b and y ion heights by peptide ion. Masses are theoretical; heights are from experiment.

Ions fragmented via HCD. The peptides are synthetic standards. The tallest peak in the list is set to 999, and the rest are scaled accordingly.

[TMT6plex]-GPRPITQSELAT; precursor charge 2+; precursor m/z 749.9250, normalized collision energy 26
120.066[10](y1) 191.103[30](y2) 490.298[10](b7^2+) 533.814[20](b8^2+)
540.346[10](b3) 598.335[400](b9^2+) 654.877[689](b10^2+) 690.396[999](b11^2+)
979.589[20](b7) 1195.663[100](b9) 1212.658[10](y11) 1308.747[50](b10)

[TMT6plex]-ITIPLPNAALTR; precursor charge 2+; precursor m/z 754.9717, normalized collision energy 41
175.119[420](y1) 276.167[70](y2) 343.254[659](b1) 371.714[10](y7^2+)
389.251[50](y3) 444.302[999](b2) 460.288[70](y4) 531.325[70](y5)
557.386[529](b3) 645.368[20](y6) 654.439[60](b4) 742.421[240](y7)
767.523[430](b5) 855.505[50](y8) 952.557[819](y9) 978.619[20](b7)
1049.656[20](b8) 1065.641[120](y10) 1120.693[20](b9) 1166.689[330](y11)

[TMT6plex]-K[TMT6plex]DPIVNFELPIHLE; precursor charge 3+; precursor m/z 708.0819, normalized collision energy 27
351.731[999](b2^2+) 398.203[200](y3) 456.800[50](b4^2+) 506.334[50](b5^2+)
563.355[50](b6^2+) 608.340[100](y5) 701.411[250](b8^2+) 757.953[450](b9^2+)
806.479[50](b10^2+) 863.021[350](b11^2+) 1420.783[100](y12)

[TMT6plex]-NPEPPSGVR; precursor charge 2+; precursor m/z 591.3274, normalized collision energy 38
175.119[270](y1) 274.187[10](y2) 306.677[50](y6^2+) 331.209[20](y3)
344.213[829](b1) 441.266[50](b2) 515.294[40](y5) 570.308[729](b3)
612.346[999](y6) 667.361[30](b4) 741.389[20](y7) 838.442[490](y8)
851.446[30](b6) 908.468[80](b7) 1007.536[60](b8)

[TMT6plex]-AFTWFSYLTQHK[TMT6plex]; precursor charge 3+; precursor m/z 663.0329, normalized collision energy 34
257.171[140](y2^2+) 301.207[20](b1) 321.200[20](y3^2+) 371.724[100](y4^2+)
376.276[999](y1) 428.266[60](y5^2+) 448.276[20](b2) 509.798[40](y6^2+)
513.335[300](y2) 549.323[60](b3) 553.314[20](y7^2+) 626.848[10](y8^2+)
641.393[100](y3) 735.403[70](b4) 742.441[130](y4) 855.525[40](y5)
882.471[50](b5) 969.503[70](b6) 1132.567[50](b7) 1245.651[10](b8)

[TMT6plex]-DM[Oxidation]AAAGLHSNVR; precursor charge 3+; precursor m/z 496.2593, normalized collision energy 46
175.119[569](y1) 274.187[80](y2) 306.664[290](y5^2+) 345.197[589](b1)
363.206[20](y6^2+) 388.230[160](y3) 391.717[20](y7^2+) 427.236[40](y8^2+)
475.262[999](y4) 492.233[400](b2) 498.273[40](y10^2+) 563.270[410](b3)
612.321[450](y5) 634.307[200](b4) 705.344[80](b5) 725.405[60](y6)
762.365[110](b6) 782.427[140](y7) 853.464[100](y8) 875.449[20](b7)
924.501[40](y9)

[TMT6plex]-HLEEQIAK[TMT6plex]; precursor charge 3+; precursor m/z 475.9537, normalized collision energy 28
224.160[20](y2^2+) 240.660[20](b2^2+) 280.702[20](y3^2+) 305.182[180](b3^2+)
367.229[130](b1) 369.703[220](b4^2+) 376.276[280](y1) 433.732[699](b5^2+)
447.313[999](y2) 480.313[100](b2) 490.274[80](b6^2+) 560.397[300](y3)
609.356[160](b3) 688.456[40](y4) 738.398[180](b4) 817.498[20](y5)
866.457[230](b5)

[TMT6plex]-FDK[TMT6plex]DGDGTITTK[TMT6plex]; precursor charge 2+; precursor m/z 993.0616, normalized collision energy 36
376.276[475](y1) 377.239[75](b1) 477.323[250](y2) 482.779[75](y7^2+)
492.266[350](b2) 568.803[75](y9^2+) 578.371[350](y3) 691.455[125](y4)
747.432[475](y10^2+) 754.904[50](b10^2+) 804.946[100](y11^2+) 849.524[774](y6)
964.551[999](y7) 1021.573[500](y8) 1136.600[624](y9) 1294.668[25](b8)

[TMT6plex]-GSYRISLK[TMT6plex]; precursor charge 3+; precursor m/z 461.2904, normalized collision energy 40
245.184[10](y2^2+) 287.192[110](b1) 347.198[280](b4^2+) 374.224[559](b2)
376.276[999](y1) 403.740[20](b5^2+) 423.292[20](y5^2+) 447.256[80](b6^2+)
489.360[470](y2) 503.798[50](b7^2+) 504.824[40](y6^2+) 537.287[370](b3)
548.340[60](y7^2+) 576.392[869](y3) 689.476[320](y4) 693.388[10](b4)
1006.588[20](b7)

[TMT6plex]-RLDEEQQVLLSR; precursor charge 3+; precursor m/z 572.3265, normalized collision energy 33
175.119[220](y1) 193.639[50](b1^2+) 262.151[90](y2) 307.695[999](b3^2+)
372.216[200](b4^2+) 375.235[150](y3) 386.271[10](b1) 436.737[280](b5^2+)
486.777[90](y8^2+) 488.319[370](y4) 500.767[270](b6^2+) 551.299[90](y9^2+)
564.796[649](b7^2+) 587.388[320](y5) 614.330[430](b8^2+) 670.872[330](b9^2+)
715.446[180](y6) 727.414[140](b10^2+) 743.425[20](b4) 770.930[80](b11^2+)
843.505[130](y7) 872.468[40](b5) 972.547[70](y8) 1000.526[20](b6)
1101.590[130](y9) 1128.585[20](b7) 1227.653[10](b8)

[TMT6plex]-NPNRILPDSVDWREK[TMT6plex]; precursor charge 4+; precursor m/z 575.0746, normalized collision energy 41
331.213[20](y3^2+) 344.213[170](b1) 356.209[90](b4^2+) 376.276[240](y1)
412.751[20](b5^2+) 424.253[999](y4^2+) 469.293[40](b6^2+) 505.318[130](y2)
517.819[20](b7^2+) 555.309[10](b3) 575.333[519](b8^2+) 618.849[80](b9^2+)
632.330[20](y8^2+) 668.383[40](b10^2+) 680.857[100](y9^2+) 711.410[10](b4)
725.896[260](b11^2+) 737.399[20](y10^2+) 937.578[10](b6) 1149.658[10](b8)

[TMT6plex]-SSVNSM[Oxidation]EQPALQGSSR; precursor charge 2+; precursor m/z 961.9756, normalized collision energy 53
175.119[440](y1) 262.151[150](y2) 317.202[759](b1) 404.234[999](b2)
406.204[170](y4) 503.303[430](b3) 534.263[90](y5) 617.346[430](b4)
647.347[50](y6) 704.378[260](b5) 718.384[30](y7) 815.437[120](y8)
943.496[40](y9) 1072.538[30](y10)

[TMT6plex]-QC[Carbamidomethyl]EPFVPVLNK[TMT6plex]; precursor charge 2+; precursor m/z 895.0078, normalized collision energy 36
358.229[310](b1) 376.276[240](y1) 490.319[230](y2) 518.259[220](b2)
603.403[250](y3) 647.302[559](b3) 702.471[30](y4) 744.355[80](b4)
799.524[999](y5) 891.423[430](b5) 898.592[110](y6) 990.492[539](b6)
1045.661[30](y7) 1087.544[20](b7) 1142.714[290](y8) 1186.613[70](b8)
1271.756[40](y9) 1299.697[40](b9) 1413.740[20](b10) 1431.787[60](y10)